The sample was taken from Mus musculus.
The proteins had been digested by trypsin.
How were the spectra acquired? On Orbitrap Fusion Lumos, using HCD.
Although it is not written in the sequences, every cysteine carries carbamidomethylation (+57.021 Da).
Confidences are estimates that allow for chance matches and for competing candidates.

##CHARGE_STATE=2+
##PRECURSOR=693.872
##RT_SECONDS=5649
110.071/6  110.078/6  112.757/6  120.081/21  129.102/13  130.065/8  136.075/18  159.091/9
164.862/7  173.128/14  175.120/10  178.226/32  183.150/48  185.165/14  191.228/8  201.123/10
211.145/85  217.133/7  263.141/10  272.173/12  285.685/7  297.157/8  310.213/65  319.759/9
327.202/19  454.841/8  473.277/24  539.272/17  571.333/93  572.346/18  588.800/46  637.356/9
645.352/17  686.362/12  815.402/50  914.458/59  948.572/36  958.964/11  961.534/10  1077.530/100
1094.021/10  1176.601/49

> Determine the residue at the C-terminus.
Arginine [R].

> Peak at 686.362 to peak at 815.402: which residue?
Spacing 129.040 -> glutamate (E), residue mass 129.043.

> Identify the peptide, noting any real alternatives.
1. PLVYVEDPKGNR [almost certain]

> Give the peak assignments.
m/z 136.075: imm. Y
m/z 175.120: y1
m/z 183.150: a2
m/z 211.145: b2
m/z 263.141: int VY
m/z 310.213: b3
m/z 473.277: b4
m/z 539.272: y9++
m/z 571.333: y5
m/z 572.346: b5
m/z 588.800: y10++
m/z 645.352: y11++
m/z 686.362: y6
m/z 815.402: y7
m/z 1077.530: y9
m/z 1176.601: y10

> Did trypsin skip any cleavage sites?
The number of missed sites is 1: after K9.

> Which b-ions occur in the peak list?
b2, b3, b4 and b5.